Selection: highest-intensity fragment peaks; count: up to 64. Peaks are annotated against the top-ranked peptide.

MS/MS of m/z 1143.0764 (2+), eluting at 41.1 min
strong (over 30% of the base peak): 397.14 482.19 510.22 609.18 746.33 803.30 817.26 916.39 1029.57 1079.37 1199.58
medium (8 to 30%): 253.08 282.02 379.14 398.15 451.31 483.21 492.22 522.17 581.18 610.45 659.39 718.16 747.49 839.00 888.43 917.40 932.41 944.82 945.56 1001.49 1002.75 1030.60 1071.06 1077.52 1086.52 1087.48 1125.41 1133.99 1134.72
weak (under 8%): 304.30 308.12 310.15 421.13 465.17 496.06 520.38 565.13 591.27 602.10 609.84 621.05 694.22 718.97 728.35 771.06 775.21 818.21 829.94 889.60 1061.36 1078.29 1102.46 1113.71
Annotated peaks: 304.30 y2 +ER, 451.31 y3 +F, 522.17 y4 +A, 659.39 y5 +H, 817.26 y7 +AS, 932.41 y8 +D, 1102.46 y10 +GI, 1199.58 y11 +P, 839.00 y16 2+, 1002.75 y19 2+ +DIV, 1071.06 y20 2+ +H, 282.02 b3 +SGH, 397.14 b4 +D, 510.22 b5 +I, 609.18 b6 +V, 803.30 b8 +HG, 916.39 b9 +L, 1029.57 b10 +I, 1086.52 b11 +G, 829.94 y16-H2O 2+, 379.14 b4-H2O, 492.22 b5-H2O, 591.27 b6-H2O, 482.19 a5, 581.18 a6, 775.21 a8, 1001.49 a10, 746.33 y6 or b7, 888.43 a9 or y17 2+, 1133.99 prec-H2O 2+, 398.15 b4 isotope, 818.21 y7 isotope, 917.40 b9 isotope, 1030.60 b10 isotope, 1087.48 b11 isotope
Ranked matches:
1. SGHDIVHGLIGPGIDASHAFER: near certain, 99%
Modifications: none | Formula: C100H153N31O31 | Calculated monoisotopic mass: 2284.1349 Da | Precursor mass error: +1.5 ppm | Explained intensity: 76% | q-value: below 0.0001 | From protein: Putative aminopeptidase YhfE (yhfE, O07603) | Residues: 303-324 | Protein's organism: Bacillus subtilis | Neutral mass: 2284.138 Da | Order taken from the database: S1-G2, H7-G8, G13-I14, A16-S17, E21-R22

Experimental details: The sample was prepared from Bacillus subtilis subsp. subtilis NCIB 3610 = ATCC 6051 = DSM 10. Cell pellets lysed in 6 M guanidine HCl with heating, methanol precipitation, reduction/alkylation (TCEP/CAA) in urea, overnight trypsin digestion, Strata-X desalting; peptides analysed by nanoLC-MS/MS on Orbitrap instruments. Experimental condition: strain: NCIB 3610; material: pellicle biofilm cells; time: 28 h. Enzyme: trypsin. Dissociation method: HCD. Fragment masses are of low resolution, good to about 0.5 m/z.